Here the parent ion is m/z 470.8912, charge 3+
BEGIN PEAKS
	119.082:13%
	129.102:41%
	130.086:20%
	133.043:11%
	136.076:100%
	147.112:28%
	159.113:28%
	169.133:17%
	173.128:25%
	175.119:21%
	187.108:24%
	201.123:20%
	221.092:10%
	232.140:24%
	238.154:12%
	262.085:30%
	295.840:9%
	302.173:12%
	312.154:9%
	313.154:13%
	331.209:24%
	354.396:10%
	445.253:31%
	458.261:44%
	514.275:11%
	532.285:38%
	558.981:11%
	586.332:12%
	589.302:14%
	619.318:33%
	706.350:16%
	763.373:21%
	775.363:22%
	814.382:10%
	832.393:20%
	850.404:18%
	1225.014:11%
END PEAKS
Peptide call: VSITC[+57.0215]SGSSSNVGR (near certain, 99%)
Theoretical neutral mass: 1409.6569 Da | Precursor neutral mass: 1409.652 Da | Residues whose order the peaks leave open: V1-S2, I3-C5
Peak annotations:
| m/z | ion |
|---|---|
| 175.119 | y1 |
| 232.140 | y2 |
| 331.209 | y3 |
| 445.253 | y4 |
| 532.285 | y5 |
| 619.318 | y6 |
| 706.350 | y7 |
| 763.373 | y8 |
| 850.404 | y9 |
| 187.108 | b2 |
| 514.275 | y5-H2O |
| 832.393 | y9-H2O |
| 159.113 | a2 |
| 302.173 | internal SIT |
| 133.043 | imm(C(cam)) |

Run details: Enzyme: trypsin. Measurements were performed with Q Exactive as the instrument.